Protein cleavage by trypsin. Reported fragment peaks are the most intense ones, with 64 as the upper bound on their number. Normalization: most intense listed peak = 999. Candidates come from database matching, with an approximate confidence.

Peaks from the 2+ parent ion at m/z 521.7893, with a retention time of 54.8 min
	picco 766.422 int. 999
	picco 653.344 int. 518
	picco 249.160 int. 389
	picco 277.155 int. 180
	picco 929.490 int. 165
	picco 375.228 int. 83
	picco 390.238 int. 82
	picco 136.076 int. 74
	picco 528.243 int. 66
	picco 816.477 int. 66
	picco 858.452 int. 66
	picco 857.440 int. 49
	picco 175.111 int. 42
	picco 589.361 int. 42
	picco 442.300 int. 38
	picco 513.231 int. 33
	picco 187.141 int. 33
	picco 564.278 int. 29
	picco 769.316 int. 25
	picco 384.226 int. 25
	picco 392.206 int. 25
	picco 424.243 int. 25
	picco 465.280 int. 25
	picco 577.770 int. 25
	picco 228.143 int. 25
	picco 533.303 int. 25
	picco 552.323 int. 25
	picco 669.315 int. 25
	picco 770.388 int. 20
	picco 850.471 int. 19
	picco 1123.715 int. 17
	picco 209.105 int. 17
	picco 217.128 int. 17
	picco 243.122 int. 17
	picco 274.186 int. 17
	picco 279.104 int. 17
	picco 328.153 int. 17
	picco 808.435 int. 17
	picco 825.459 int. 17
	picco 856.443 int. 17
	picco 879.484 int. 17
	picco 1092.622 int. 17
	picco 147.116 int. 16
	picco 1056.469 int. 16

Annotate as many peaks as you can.
immonium Y = 136.076; a2 = 249.160; y2 = 274.186; b2 = 277.155; y3 = 375.228; b3 = 390.238; internal-LMF = 392.206; y5 = 653.344; y6 = 766.422; b7-H2O = 850.471; y7 = 929.490

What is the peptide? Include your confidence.
LYLMFTVR
Probability: 99%